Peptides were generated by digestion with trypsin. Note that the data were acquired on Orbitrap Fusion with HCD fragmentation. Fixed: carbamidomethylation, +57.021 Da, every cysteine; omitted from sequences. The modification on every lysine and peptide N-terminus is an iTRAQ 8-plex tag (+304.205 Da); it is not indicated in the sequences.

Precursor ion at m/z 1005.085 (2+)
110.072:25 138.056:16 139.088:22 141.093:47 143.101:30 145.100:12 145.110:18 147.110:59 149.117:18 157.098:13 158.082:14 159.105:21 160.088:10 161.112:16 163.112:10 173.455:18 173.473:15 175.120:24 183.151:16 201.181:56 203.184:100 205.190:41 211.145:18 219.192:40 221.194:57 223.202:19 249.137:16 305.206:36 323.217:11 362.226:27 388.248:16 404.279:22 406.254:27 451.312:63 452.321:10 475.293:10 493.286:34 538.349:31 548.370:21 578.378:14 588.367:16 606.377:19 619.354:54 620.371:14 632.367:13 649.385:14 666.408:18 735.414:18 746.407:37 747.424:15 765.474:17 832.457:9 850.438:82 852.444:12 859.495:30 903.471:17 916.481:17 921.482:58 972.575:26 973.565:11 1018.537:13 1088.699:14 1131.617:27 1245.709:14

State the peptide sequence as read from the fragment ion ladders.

Precursor neutral mass is 2008.155 Da (m/z 1005.085, charge state 2+).

y series, read from the C-terminus, beginning at water plus a proton (19.018):
y1 451.312: +432.294 = K(+304.21)
y2 538.349: +87.037 = S
y3 666.408: +128.059 = Q
y4 765.474: +99.066 = V
y 1088.699: +323.225 = residues not identified by this step
The whole peptide (MH+) lies 920.46 above the last y ion, matching residues not identified by this step

b-ion series, N-terminus onward, starting at 1.007 (a proton):
b1 406.254: +405.247 = T with the terminal +304.21
b2 493.286: +87.032 = S
b3 606.377: +113.091 = L/I
b4 735.414: +129.037 = E
b5 850.438: +115.024 = D
b6 921.482: +71.044 = A
b7 1018.537: +97.055 = P
b8 1131.617: +113.080 = L/I

Between the cleavages of b 1131.617 and y 765.474, by the precursor mass: 113.08 = L/I

The sequence assigned to this spectrum is TSIEDAPIIVQSK, and its computed mass is 2008.167 Da. These steps cannot tell L from I.

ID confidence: firm
Assigned peaks:
- 451.312: y1+
- 538.349: y2+
- 666.408: y3+
- 765.474: y4+
- 1088.699: y7+
- 406.254: b1+
- 493.286: b2+
- 606.377: b3+
- 735.414: b4+
- 850.438: b5+
- 921.482: b6+
- 1018.537: b7+
- 1131.617: b8+
- 649.385: y3-NH3+
- 588.367: b3-H2O+
- 903.471: b6-H2O+
- 578.378: a3+